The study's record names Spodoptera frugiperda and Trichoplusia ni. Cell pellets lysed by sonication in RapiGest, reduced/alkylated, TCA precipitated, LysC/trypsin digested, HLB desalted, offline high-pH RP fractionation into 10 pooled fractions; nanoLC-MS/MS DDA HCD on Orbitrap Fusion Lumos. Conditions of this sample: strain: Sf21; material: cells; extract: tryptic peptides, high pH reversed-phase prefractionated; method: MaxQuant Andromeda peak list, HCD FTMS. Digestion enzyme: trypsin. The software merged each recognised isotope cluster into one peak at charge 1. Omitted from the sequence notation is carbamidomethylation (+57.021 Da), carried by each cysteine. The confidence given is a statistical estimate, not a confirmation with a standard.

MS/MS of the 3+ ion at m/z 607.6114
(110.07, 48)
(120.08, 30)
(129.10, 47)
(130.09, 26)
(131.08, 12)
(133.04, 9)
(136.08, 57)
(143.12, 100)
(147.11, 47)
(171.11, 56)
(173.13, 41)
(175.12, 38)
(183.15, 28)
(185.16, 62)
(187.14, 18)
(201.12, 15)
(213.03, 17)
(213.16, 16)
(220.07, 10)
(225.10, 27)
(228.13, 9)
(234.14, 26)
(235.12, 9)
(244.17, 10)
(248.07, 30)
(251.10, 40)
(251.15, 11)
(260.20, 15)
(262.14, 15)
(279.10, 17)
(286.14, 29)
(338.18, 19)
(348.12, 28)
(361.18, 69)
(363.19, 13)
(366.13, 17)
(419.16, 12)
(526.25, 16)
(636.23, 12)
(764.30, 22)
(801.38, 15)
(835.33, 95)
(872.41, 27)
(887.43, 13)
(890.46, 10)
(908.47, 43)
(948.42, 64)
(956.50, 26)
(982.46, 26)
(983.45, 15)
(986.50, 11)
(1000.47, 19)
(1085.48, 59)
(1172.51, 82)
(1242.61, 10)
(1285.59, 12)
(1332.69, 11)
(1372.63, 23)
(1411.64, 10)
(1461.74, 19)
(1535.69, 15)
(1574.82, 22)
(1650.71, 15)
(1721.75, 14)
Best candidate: VADYSISHLAQCDGER (confidence 99%)
PTMs: only the fixed ones | Formula: C75H117N23O28S | Monoisotopic mass: 1819.8159 Da | Share of listed intensity explained: 59% | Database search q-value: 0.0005 | Precursor neutral mass: 1819.812 Da
Ion assignments:
* 110.07 = immonium H
* 133.04 = immonium C(cam)
* 136.08 = immonium Y
* 143.12 = a2
* 171.11 = b2
* 173.13 = int. SI-CO
* 175.12 = y1
* 201.12 = int. SI
* 225.10 = int. SH
* 251.10 = int. YS
* 251.15 = int. HL
* 279.10 = int. DY
* 286.14 = b3
* 338.18 = int. ISH
* 348.12 = int. DYS-H2O
* 361.18 = y3
* 366.13 = int. DYS
* 636.23 = y5
* 764.30 = y6
* 835.33 = y7
* 948.42 = y8
* 986.50 = b9
* 1085.48 = y9
* 1172.51 = y10
* 1285.59 = y11
* 1372.63 = y12
* 1535.69 = y13
* 1650.71 = y14
* 1721.75 = y15